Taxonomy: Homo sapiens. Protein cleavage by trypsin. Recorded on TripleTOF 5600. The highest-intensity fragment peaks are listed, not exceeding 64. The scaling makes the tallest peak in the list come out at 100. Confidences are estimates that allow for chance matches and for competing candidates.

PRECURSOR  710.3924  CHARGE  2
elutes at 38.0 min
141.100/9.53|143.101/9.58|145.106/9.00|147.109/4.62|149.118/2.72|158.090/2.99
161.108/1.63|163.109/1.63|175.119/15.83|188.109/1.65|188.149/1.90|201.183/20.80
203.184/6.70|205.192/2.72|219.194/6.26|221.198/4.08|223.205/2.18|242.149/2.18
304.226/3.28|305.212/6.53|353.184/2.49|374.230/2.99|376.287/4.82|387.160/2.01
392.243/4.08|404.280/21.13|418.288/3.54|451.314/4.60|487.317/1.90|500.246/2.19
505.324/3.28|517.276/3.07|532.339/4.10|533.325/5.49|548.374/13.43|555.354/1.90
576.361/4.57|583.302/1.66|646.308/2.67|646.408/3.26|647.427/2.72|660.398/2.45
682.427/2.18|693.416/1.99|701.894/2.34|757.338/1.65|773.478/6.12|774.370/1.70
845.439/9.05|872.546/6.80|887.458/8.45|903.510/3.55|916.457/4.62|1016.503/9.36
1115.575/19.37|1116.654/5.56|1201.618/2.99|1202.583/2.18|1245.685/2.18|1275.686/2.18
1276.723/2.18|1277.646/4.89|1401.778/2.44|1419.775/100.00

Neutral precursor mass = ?
A neutral mass of 1418.770 Da follows from (m/z − 1.00728) × 2.

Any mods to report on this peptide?
Yes. The peptide carries the following: an iTRAQ 8-plex tag on the N-terminus.

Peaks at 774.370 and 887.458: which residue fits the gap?
A gap of 113.088 fits leucine or isoleucine (L/I), residue mass 113.084.

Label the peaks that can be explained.
158.09,y1-NH3
175.12,y1
305.21,cleaved tag
376.29,a1
387.16,y3-NH3
404.28,b1
500.25,y4-NH3
505.32,a2
517.28,y4
533.33,b2
646.41,b3
774.37,y6
887.46,y7
903.51,b5
1016.50,y8
1419.78,precursor

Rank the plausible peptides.
1. (+304.21)-VELQELNDR (0.99)

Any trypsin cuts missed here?
None present.

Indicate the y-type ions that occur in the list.
y1, y4, y6, y7 and y8.

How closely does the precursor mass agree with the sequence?
Calc. m/z 710.3909, error +2.1 ppm.

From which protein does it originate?
Vimentin (VIM, P08670), residues 105 to 113; the same sequence is also encoded elsewhere (other genes: 1).